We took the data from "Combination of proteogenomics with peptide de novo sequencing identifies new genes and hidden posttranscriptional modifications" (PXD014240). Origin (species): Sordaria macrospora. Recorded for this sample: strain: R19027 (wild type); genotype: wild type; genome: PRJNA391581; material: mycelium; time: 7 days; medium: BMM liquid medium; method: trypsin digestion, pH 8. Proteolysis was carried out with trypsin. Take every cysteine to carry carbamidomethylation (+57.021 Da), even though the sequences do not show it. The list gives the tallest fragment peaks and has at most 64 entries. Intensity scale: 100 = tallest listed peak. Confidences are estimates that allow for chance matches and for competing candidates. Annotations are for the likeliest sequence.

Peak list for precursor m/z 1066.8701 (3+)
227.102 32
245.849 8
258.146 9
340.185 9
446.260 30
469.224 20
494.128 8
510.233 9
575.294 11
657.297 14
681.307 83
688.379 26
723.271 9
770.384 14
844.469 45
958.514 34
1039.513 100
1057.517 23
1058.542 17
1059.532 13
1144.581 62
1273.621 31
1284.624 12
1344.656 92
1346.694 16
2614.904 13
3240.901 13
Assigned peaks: 446.260 y4; 575.294 y5; 688.379 y6; 844.469 y8; 958.514 y9; 1144.581 y10; 1273.621 y11; 1344.656 y12; 770.384 b8; 1057.517 b11; 258.146 y2-18; 1284.624 y24-17^2; 1039.513 b11-18; 340.185 internal IPE; 469.224 internal PELE
Proposed sequence: VGPTVCGVSSIPELEETVAEWNGVLEGLEK (90%)
Calculated mass: 3197.5802 Da | Mass error: +2.6 ppm | Backbone bonds with an ion: 10 of 29 | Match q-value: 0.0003 | Source protein: NADP-dependent oxidoreductase domain-containing protein (SMACR_03307, A0A8S9A1J7) | Position in protein: 324-353 | Precursor neutral mass: 3197.588 Da | Stretches of unproven order: V1-V8, S9-I11, P12-V18, G23-V24, G27-K30